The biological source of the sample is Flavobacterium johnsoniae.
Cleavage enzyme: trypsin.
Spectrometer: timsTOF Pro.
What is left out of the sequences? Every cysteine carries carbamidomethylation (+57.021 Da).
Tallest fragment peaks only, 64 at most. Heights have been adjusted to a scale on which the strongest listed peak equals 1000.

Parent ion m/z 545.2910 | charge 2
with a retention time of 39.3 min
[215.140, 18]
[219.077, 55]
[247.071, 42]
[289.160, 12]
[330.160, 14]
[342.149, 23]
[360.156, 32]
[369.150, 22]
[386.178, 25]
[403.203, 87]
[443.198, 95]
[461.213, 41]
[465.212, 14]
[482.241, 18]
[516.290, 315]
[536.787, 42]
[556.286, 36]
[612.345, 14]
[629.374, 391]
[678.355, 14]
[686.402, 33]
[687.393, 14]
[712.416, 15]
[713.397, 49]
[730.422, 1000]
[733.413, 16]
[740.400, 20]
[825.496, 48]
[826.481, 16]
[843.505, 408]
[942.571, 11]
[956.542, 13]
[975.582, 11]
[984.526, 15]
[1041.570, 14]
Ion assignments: 730.422: y6, 843.505: y7, 629.374: y5, 516.290: y4, 443.198: b4-H2O, 403.203: y3, 219.077: a2, 713.397: y6-NH3, 825.496: y7-H2O, 536.787: parent-NH3(2+), 247.071: b2, 461.213: b4, 556.286: b5-H2O, 360.156: b3, 386.178: y3-NH3, 342.149: b3-H2O, 215.140: internal-IT, 826.481: y7-NH3, 712.416: y6-H2O, 612.345: y5-NH3, 956.542: y8-H2O, 289.160: y2
Sequences that fit:
1) DMITLLNNR | 99%
Modifications: none
Calculated monoisotopic mass: 1088.5648 Da
Error: +2.4 ppm
Share of listed intensity explained: 93%
Bond coverage: 6 of 8
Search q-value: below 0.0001
Measured neutral mass: 1088.567 Da